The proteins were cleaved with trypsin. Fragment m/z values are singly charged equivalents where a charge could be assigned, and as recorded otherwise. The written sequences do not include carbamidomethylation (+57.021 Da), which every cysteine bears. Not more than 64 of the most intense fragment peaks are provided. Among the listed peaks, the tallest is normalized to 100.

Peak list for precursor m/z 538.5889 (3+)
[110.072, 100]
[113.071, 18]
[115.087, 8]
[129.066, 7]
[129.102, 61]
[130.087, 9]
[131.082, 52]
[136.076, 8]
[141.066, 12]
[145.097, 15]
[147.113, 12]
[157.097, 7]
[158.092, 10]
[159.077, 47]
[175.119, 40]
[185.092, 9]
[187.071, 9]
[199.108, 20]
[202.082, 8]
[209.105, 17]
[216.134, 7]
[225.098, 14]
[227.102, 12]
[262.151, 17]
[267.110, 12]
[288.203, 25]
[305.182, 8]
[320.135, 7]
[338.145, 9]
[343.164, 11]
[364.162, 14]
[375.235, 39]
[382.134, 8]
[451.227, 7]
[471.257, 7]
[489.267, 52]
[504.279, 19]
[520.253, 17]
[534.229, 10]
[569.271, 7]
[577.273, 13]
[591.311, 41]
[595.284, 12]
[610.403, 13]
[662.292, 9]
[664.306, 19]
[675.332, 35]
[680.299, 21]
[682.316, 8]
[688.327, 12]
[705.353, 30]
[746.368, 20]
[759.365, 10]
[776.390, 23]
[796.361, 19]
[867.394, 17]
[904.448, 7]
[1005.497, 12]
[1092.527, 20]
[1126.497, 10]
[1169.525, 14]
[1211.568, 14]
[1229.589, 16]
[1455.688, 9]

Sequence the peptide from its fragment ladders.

The precursor appears at m/z 538.5889 with charge 3+; its neutral mass is 1612.745 Da.

y ions in order from the C-terminus, measured from water plus a proton (19.018):
y1 175.119: +156.101 = R
y2 262.151: +87.032 = S
y3 375.235: +113.084 = L/I
y4 504.279: +129.044 = E
y5 591.311: +87.032 = S
y6 705.353: +114.042 = N
y7 776.390: +71.037 = A
y8 904.448: +128.058 = Q
y9 1005.497: +101.049 = T
y10 1092.527: +87.030 = S
y11 1229.589: +137.062 = H
y13 1455.688: +226.099 = a gap that could be E + P
Whole peptide (MH+) minus the last y ion: 158.06 = a gap that could be A + S, or G + T

What the steps support is {158.06}{226.099}HSTQANSELSR; they leave the rest open. Mass does not tell L from I, so L stands for either.

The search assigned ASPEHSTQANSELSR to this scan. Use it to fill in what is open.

158.06 = AS (calculated 158.069)
226.099 = PE (calculated 226.095)
The whole peptide comes to 1612.744 Da, against 1612.745 measured.

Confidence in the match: very high, 99%
Assigned peaks:
175.119  y1
262.151  y2
375.235  y3
504.279  y4
591.311  y5
705.353  y6
776.390  y7
904.448  y8
1005.497  y9
1092.527  y10
1229.589  y11
1455.688  y13
159.077  b2
158.092  y1-NH3
688.327  y6-NH3
759.365  y7-NH3
1211.568  y11-H2O
141.066  b2-H2O
131.082  a2
157.097  int SP-CO
185.092  int SP
199.108  int PE-CO
202.082  int NS
225.098  int HS
227.102  int PE
267.110  int EH
364.162  int PEH
680.299  int PEHSTQ
110.072  Imm-H
Another precursor seems to contribute: HAELSGSNAAGEPSGTK (3+), giving y1 147.113, b2 209.105, y3 305.182, b3 338.145, b4 451.227, y5 489.267, b6 595.284, y7 675.332, b7 682.316, y8 746.368, b8 796.361, b9 867.394